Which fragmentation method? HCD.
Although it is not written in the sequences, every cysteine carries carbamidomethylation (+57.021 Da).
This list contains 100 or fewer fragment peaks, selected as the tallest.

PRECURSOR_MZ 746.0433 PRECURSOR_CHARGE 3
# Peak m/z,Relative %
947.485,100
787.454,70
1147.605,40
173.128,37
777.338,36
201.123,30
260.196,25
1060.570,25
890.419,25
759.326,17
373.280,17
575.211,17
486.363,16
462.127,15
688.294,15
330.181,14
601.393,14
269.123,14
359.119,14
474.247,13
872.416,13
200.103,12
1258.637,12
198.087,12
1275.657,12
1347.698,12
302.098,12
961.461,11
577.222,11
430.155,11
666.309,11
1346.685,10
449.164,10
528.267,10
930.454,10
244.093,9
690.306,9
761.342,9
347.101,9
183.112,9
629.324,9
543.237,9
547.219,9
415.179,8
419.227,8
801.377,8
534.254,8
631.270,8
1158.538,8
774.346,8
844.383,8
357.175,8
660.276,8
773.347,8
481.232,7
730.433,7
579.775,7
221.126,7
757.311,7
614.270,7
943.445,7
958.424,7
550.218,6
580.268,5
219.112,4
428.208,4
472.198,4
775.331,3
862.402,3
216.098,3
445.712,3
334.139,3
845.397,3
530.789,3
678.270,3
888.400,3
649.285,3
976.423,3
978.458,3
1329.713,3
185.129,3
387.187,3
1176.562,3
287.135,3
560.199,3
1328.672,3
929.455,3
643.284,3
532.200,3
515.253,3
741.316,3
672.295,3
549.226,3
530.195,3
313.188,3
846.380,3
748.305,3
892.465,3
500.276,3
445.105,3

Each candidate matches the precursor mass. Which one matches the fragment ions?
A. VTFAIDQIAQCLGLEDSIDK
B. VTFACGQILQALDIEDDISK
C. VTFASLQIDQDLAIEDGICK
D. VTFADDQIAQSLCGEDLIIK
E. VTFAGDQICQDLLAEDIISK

D. The b and y ions that match come to 2 for A, 2 for B, 2 for C, 21 for D and 2 for E.

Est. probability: 99%
Explained peaks:
y2 260.196
y3 373.280
y4 486.363
y5 601.393
y6 730.433
y7 787.454
y8 947.485
y8++ 474.247
y9 1060.570
y9++ 530.789
y10 1147.605
y11 1275.657
y12 1346.685
b2 201.123
b4 419.227
b5 534.254
b6 649.285
b7 777.338
b8 890.419
b9 961.461
b11 1176.562
y8-NH3 930.454
y11-NH3 1258.637
y11-H2O++ 629.324
y12-H2O 1328.672
b2-H2O 183.112
b3-H2O 330.181
b6-H2O 631.270
b7-H2O 759.326
b8-H2O 872.416
b9-H2O 943.445
b11-H2O 1158.538
a2 173.128
internal IA 185.129
internal QS-H2O 198.087
internal AQ 200.103
internal QS 216.098
internal FA 219.112
internal DQ 244.093
internal AQS-H2O 269.123
internal AQS 287.135
internal ADD 302.098
internal QIA 313.188
internal FAD 334.139
internal CGE 347.101
internal DQI 357.175
internal DDQ 359.119
internal GEDL 415.179
internal ADDQ 430.155
internal FADD 449.164
internal CGED 462.127
y12 iso1 1347.698